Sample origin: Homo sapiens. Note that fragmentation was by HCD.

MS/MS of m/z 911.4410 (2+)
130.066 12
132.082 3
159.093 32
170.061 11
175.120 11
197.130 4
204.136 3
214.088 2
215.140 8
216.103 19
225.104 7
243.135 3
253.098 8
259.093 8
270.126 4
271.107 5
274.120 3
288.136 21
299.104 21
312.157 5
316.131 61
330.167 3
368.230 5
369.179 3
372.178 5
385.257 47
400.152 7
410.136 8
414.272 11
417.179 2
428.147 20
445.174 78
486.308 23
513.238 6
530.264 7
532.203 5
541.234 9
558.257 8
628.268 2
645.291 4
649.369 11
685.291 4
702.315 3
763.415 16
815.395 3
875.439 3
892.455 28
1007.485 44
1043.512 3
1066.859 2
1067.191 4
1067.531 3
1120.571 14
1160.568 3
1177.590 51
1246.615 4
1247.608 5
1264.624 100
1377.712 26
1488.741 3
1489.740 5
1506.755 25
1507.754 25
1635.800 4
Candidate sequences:
* WEEISGLDENYTPIR [firm, 99%]
Calculated mass: 1820.8581 Da
Share of listed intensity explained: 79%
Cleavages seen: 13 of 14
Protein match: Ephrin type-A receptor 7 (EPHA7, Q15375)
Species: Homo sapiens
Measured neutral mass: 1820.867 Da
Stretches of unproven order: P13-I14
Marked peaks: y1+ = 175.12, y3+ = 385.26, y4+ = 486.31, y5+ = 649.37, y6+ = 763.42, y7+ = 892.46, y8+ = 1007.49, y9+ = 1120.57, y10+ = 1177.59, y11+ = 1264.62, y12+ = 1377.71, y13+ = 1506.76, y14+ = 1635.80, b2+ = 316.13, b3+ = 445.17, b4+ = 558.26, b5+ = 645.29, b6+ = 702.32, b7+ = 815.40, y3-NH3+ = 368.23, y7-NH3+ = 875.44, y10-NH3+ = 1160.57, y11-H2O+ = 1246.62, y11-NH3+ = 1247.61, y13-H2O+ = 1488.74, y13-NH3+ = 1489.74, a2+ = 288.14, a3+ = 417.18, a4+ = 530.26, int. EI-CO = 215.14, int. EI = 243.14, int. EE = 259.09, int. EIS-H2O = 312.16, int. EIS = 330.17, int. EEI = 372.18, immonium W = 159.09, y13+ iso1 = 1507.75